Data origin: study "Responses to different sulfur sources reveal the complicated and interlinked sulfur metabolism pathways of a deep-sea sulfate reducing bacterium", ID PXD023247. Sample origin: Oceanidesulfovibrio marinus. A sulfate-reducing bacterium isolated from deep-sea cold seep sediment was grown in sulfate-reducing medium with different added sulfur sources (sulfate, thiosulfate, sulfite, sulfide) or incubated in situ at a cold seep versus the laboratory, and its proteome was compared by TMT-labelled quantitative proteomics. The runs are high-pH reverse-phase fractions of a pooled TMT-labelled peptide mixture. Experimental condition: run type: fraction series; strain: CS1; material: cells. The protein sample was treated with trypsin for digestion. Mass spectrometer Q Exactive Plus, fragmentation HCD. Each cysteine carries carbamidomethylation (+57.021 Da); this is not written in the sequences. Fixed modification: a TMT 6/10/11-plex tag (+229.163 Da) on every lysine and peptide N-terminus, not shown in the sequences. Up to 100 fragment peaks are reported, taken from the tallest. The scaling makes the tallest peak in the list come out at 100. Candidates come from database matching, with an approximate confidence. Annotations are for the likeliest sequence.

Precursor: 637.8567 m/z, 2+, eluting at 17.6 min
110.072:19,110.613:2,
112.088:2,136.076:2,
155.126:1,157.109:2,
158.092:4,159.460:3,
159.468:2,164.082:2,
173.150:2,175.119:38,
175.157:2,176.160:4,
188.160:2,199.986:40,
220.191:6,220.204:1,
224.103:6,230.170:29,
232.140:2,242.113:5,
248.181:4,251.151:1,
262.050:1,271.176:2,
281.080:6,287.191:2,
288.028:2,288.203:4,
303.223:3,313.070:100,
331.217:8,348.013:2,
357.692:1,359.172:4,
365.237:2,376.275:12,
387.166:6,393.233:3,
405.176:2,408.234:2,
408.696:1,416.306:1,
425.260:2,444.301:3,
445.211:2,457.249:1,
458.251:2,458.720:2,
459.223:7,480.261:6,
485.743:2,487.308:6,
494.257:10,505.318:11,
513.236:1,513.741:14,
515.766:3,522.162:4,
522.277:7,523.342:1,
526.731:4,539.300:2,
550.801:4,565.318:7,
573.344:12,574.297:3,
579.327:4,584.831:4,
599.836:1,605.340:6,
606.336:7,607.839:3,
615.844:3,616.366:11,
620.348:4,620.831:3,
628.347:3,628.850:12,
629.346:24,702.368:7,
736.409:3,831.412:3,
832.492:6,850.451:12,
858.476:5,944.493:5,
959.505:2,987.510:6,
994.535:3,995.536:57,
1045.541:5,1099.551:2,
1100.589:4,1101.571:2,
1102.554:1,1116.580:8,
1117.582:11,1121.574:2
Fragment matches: 175.119 = y_1, 288.203 = y_2, 425.260 = y_3, 539.300 = y_4, 702.368 = y_5, 831.412 = y_6, 944.493 = y_7, 331.217 = b_1, 444.301 = b_2, 573.344 = b_3, 736.409 = b_4, 850.451 = b_5, 987.510 = b_6, 494.257 = b_6^2, 1100.589 = b_7, 550.801 = b_7^2, 157.109 = y_1-18, 158.092 = y_1-17, 271.176 = y_2-17, 408.234 = y_3-17, 522.277 = y_4-17, 485.743 = b_6-17^2, 303.223 = a_1, 416.306 = a_2, 628.850 = p-18^2, 629.346 = p-17^2, 110.072 = immonium H, 112.088 = immonium R-17, 136.076 = immonium Y, 230.170 = intact tag
Proposed sequence: TIEYNHLR
Certainty: 0.99
Modified residues: only the fixed ones
Elemental formula: C54[13C]4H92N15[15N]O16
Monoisotopic mass: 1273.6982 Da
Explained intensity: 34%
Cleavages seen: 7 of 7
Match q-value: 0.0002
From protein: Alanine racemase (alr, A0ABX6NIQ9)
Location: 2-9
Taxon: Oceanidesulfovibrio marinus
Observed mass: 1273.699 Da
Order not fixed by the main ion series: none